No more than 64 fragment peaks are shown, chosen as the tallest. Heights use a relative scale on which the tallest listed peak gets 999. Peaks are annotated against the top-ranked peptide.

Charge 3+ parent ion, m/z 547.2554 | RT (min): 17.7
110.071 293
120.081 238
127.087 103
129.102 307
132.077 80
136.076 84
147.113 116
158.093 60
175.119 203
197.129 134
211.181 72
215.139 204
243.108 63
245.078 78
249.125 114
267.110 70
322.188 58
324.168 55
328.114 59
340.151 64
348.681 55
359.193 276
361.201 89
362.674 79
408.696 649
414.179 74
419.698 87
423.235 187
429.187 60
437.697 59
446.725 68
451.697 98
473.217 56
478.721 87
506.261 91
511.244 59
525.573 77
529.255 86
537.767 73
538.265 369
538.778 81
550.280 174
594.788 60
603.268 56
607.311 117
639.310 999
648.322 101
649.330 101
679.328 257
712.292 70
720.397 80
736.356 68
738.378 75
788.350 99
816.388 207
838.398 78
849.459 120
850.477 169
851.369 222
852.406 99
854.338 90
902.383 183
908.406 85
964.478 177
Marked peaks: 175.119 is y1, 423.235 is y3, 538.265 is y4, 639.310 is y5, 738.378 is y6, 324.168 is b3, 788.350 is b7, 902.383 is b8, 451.697 is b8++, 158.093 is y1-NH3, 110.071 is immonium H, 120.081 is immonium F
Top hit: VSHLM(ox)GM(ox)NVTDFTR
Confidence: 0.99
Share of listed intensity explained: 32% | Backbone bonds with an ion: 7 of 13 | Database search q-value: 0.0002 | Neutral mass: 1638.744 Da | Stretches of unproven order: V1-H3, L4-M7, F12-T13
Likely interfering peptide: EIDETFPDK, charge 2, m/z 547.26; its peaks: 147.113 is y1, 359.193 is y3, 506.261 is y4, 607.311 is y5, 736.356 is y6

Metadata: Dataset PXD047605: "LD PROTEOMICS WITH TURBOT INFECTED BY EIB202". The sample originates from Scophthalmus maximus. The proteins underwent trypsin digestion. The measurements used Q Exactive HF as the mass spectrometer and HCD for fragmentation.